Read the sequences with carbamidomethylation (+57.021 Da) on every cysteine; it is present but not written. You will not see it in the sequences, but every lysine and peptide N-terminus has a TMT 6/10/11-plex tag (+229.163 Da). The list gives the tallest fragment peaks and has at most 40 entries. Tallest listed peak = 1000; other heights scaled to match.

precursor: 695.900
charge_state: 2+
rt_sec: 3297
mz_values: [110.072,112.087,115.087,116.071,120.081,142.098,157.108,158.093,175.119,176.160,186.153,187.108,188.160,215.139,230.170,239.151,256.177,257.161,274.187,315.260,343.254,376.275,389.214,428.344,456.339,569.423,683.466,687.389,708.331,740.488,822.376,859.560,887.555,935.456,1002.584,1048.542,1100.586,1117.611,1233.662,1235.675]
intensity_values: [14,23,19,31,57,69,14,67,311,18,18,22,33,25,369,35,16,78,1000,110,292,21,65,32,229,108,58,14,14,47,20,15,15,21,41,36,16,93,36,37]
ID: LLLNGFDDVR [0.99]
PTMs: only the fixed ones
Calculated mass: 1389.7819 Da
Matched intensity: 89%
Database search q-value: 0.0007
Neutral mass: 1389.785 Da
Order taken from the database: none
Annotation: immonium R-NH3 at 112.087 | immonium F at 120.081 | y1-H2O+ at 157.108 | y1-NH3+ at 158.093 | y1+ at 175.119 | cleaved tag at 230.170 | y2-H2O+ at 256.177 | y2-NH3+ at 257.161 | y2+ at 274.187 | a1+ at 315.260 | b1+ at 343.254 | y3+ at 389.214 | a2+ at 428.344 | b2+ at 456.339 | b3+ at 569.423 | b4+ at 683.466 | precursor-NH3++ at 687.389 | y6+ at 708.331 | b5+ at 740.488 | y7+ at 822.376 | a6+ at 859.560 | b6+ at 887.555 | y8+ at 935.456 | b7+ at 1002.584 | y9+ at 1048.542 | b8-NH3+ at 1100.586 | b8+ at 1117.611

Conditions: The sample was sourced from Mus musculus. The peptides come from proteins digested with trypsin. Which instrument and fragmentation? Q Exactive and HCD.